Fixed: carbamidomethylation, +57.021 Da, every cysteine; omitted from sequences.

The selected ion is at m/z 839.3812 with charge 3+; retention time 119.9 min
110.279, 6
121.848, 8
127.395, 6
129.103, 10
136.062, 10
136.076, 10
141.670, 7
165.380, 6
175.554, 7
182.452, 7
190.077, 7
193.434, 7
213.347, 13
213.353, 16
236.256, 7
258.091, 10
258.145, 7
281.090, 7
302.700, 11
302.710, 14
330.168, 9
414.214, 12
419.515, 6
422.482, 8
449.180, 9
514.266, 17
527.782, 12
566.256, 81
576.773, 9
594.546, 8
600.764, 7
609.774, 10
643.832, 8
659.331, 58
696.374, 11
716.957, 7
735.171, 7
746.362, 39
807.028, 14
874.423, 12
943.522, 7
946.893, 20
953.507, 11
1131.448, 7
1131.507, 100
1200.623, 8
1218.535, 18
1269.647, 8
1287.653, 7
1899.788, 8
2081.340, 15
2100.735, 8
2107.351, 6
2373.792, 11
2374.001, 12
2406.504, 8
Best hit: LS[Phospho]PAYSLGSLTGASPCQSPCVQR [fairly confident]
Formula: C102H167N30O38PS2; Calculated monoisotopic mass: 2515.1237 Da; Precursor mass error: -0.8 ppm; Bond coverage: 7 of 22; Protein: Pleckstrin homology-like domain family B member 1 (PHLDB1, Q86UU1); Residues: 538-560; Organism: Homo sapiens; Order not shown by the fragments: L1-S2, P3-A4, Y5-A13, P15-C16, P19-R23
Explained peaks: 659.33 [y5], 330.17 [y5++], 746.36 [y6], 874.42 [y7], 1131.51 [y9], 566.26 [y9++], 1218.54 [y10], 609.77 [y10++], 281.09 [b2], 449.18 [b4], 600.76 [y10-H2O++], 514.27 [b5-H3PO4], 1200.62 [b13-H3PO4], 1287.65 [b14-H3PO4], 258.09 [int(PC)], 258.15 [int(SLG)], 136.08 [imm. Y]

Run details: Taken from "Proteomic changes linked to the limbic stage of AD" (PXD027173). The sample under study is from Homo sapiens. Cryostat sections lysed in SDS/DTT, alkylated, ethanol precipitated; lysines chemically acetylated with NAS-d3 for global/acetylome, or Fe(III)-IMAC phosphopeptide enrichment; tryptic digestion; nanoLC C18 on Q Exactive HF-X, top20 or top15 DDA. Recorded for this sample: material: brain tissue, hippocampal formation; clinical group: Alzheimer's disease (Braak stage III-IV); extract: Fe(III)-IMAC phosphopeptide enrichment. The peptides result from digestion with trypsin. The data were collected using HCD fragmentation.